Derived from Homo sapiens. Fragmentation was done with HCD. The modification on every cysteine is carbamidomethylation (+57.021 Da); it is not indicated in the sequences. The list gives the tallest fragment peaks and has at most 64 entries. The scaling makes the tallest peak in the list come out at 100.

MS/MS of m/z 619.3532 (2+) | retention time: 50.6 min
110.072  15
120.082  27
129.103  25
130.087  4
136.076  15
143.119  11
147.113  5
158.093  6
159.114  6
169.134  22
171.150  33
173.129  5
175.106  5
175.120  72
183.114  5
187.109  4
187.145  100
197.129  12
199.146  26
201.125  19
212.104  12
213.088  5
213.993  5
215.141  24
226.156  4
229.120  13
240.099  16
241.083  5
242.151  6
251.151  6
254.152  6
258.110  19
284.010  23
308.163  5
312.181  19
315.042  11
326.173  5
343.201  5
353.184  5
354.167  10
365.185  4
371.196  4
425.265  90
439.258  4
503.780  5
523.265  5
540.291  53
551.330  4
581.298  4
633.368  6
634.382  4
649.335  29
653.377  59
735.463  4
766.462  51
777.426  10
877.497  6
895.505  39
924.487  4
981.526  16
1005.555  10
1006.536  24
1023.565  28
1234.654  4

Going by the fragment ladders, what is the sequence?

Given a precursor m/z of 619.3532 and a charge of 2+, the neutral mass equals 1236.692 Da.

From the C-terminus, the y series, with water plus one proton (19.018) as its origin:
y1 175.120: +156.102 = R
y2 312.181: +137.061 = H
y3 425.265: +113.084 = L/I
y4 540.291: +115.026 = D
y5 653.377: +113.086 = L/I
y6 766.462: +113.085 = L/I
y7 895.505: +129.043 = E
y8 1023.565: +128.060 = Q
Final y -> MH+: 214.13 = perhaps L/I + T (order unknown)

b series, reading in from the N-terminus, initial value a proton (1.007):
b2 215.141: +214.134 = perhaps L/I + T (order unknown)
b3 343.201: +128.060 = Q

These steps get as far as <214.134>QELLDLHR, leaving the gaps open. Each L may be isoleucine.

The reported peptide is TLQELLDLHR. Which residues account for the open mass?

Gap 214.134 -> TL (214.132)
Its calculated mass is 1236.683 Da, and the precursor gives 1236.692.

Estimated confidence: very high
Ions assigned: 110.072 [immonium H], 158.093 [y1-NH3], 175.120 [y1], 187.145 [a2], 197.129 [b2-H2O], 201.125 [int(LD-CO)], 215.141 [b2], 229.120 [int(LD)], 240.099 [int(QE-H2O)], 242.151 [int(LQ)], 251.151 [int(LH)], 258.110 [int(QE)], 312.181 [y2], 326.173 [b3-NH3], 343.201 [b3], 353.184 [int(LQE-H2O)], 371.196 [int(LQE)], 425.265 [y3], 523.265 [y4-NH3], 540.291 [y4], 653.377 [y5], 766.462 [y6], 877.497 [y7-H2O], 895.505 [y7], 1005.555 [y8-H2O], 1006.536 [y8-NH3], 1023.565 [y8]